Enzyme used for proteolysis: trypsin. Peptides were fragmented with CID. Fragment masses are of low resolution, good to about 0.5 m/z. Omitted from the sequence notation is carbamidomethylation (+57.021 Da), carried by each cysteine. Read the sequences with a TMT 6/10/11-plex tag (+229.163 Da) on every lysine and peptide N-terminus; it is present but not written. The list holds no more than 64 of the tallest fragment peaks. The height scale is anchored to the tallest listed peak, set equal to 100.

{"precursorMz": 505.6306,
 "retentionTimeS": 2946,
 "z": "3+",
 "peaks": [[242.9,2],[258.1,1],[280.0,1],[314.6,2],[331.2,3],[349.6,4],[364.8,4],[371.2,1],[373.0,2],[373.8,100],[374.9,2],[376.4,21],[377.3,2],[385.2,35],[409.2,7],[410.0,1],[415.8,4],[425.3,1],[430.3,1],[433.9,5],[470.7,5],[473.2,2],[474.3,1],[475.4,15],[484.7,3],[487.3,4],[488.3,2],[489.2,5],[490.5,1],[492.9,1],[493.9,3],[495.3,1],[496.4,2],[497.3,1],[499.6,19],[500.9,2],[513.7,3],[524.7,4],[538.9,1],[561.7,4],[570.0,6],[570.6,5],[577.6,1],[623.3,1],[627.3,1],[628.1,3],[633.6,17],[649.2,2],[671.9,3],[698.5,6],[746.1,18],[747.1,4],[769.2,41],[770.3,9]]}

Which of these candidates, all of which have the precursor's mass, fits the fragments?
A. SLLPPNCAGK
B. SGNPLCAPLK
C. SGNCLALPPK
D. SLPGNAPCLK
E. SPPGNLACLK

D, sequence SLPGNAPCLK.

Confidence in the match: confident, 99%
Matched peaks:
349.6: b5^2
373.8: y4^2
376.4: b6-18^2 or y1
385.2: b6^2
409.2: y5^2
489.2: y2
499.6: p-18^3
513.7: b8^2
746.1: y4
747.1: y4+i
769.2: b6
770.3: b6+i